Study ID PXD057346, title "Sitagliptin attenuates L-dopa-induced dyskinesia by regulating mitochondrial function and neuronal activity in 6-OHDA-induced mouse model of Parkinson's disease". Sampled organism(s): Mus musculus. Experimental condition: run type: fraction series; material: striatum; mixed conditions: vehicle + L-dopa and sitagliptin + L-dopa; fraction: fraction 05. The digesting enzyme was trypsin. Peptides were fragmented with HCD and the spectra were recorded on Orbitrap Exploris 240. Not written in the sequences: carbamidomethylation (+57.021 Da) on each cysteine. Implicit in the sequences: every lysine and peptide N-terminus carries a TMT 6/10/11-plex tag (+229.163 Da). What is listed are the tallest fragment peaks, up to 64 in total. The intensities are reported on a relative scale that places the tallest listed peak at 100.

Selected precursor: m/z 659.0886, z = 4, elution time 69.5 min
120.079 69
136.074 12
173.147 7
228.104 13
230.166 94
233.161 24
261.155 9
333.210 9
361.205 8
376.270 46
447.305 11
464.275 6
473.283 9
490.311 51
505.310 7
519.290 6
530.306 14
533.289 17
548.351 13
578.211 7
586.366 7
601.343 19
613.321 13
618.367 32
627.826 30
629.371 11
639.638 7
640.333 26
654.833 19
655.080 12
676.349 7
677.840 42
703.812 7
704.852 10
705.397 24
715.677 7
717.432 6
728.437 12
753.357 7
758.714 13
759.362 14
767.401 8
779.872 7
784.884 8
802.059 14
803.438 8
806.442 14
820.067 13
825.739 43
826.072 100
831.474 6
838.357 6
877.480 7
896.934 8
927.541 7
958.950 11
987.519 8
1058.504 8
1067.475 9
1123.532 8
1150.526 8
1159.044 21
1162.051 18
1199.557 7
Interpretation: no reliable match
Precursor neutral mass: 2632.325 Da